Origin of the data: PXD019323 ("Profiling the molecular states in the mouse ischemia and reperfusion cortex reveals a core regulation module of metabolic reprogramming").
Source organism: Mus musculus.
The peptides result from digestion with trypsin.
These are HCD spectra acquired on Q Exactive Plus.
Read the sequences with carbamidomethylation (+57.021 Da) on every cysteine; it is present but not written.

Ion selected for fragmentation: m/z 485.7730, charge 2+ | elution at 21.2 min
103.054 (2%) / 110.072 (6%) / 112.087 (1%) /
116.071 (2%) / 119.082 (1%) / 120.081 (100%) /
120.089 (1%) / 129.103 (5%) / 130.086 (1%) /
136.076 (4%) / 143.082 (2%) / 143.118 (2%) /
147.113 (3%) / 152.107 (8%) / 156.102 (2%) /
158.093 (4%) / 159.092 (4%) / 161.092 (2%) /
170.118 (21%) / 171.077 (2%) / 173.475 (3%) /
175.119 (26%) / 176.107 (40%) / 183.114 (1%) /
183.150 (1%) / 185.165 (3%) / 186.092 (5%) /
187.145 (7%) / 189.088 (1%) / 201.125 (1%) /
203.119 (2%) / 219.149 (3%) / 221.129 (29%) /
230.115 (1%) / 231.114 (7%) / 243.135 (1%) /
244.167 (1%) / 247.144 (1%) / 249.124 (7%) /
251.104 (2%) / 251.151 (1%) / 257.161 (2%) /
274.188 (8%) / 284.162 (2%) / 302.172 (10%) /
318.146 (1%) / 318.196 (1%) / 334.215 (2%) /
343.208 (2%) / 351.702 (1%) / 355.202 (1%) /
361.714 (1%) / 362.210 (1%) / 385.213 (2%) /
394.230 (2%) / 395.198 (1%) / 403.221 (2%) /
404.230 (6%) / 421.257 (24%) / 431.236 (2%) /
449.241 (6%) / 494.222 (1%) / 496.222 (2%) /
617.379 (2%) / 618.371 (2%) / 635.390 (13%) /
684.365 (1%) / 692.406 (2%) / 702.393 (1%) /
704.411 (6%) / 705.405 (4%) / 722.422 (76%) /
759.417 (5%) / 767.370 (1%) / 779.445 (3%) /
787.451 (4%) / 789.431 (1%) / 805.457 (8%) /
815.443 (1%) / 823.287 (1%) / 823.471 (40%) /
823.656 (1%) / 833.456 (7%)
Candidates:
#1 FTSK[hydroxyisobutyryl]FVR 90%
Precursor mass error: +3.2 ppm
Intensity explained: 68%
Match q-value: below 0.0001
Protein match: Serine/threonine-protein kinase MARK2 (Mark2, Q05512)
Protein's organism: Mus musculus
Measured neutral mass: 969.531 Da
Stretches of unproven order: none
Peak annotations: 112.087 = immonium R-NH3, 120.081 = immonium F, 158.093 = y1-NH3, 161.092 = internal-TS-CO, 171.077 = internal-TS-H2O, 175.119 = y1, 189.088 = internal-TS, 219.149 = internal-FV-CO, 221.129 = a2, 231.114 = b2-H2O, 247.144 = internal-FV, 249.124 = b2, 257.161 = y2-NH3, 274.188 = y2, 284.162 = internal-SK[hydroxyisobutyryl]-H2O, 302.172 = internal-SK[hydroxyisobutyryl], 318.146 = b3-H2O, 318.196 = y4++, 334.215 = internal-K[hydroxyisobutyryl]F-CO, 361.714 = y5++, 362.210 = internal-K[hydroxyisobutyryl]F, 403.221 = internal-TSK[hydroxyisobutyryl], 404.230 = y3-NH3, 421.257 = y3, 449.241 = internal-SK[hydroxyisobutyryl]F, 617.379 = y4-H2O, 635.390 = y4, 704.411 = y5-H2O, 722.422 = y5, 805.457 = y6-H2O, 823.471 = y6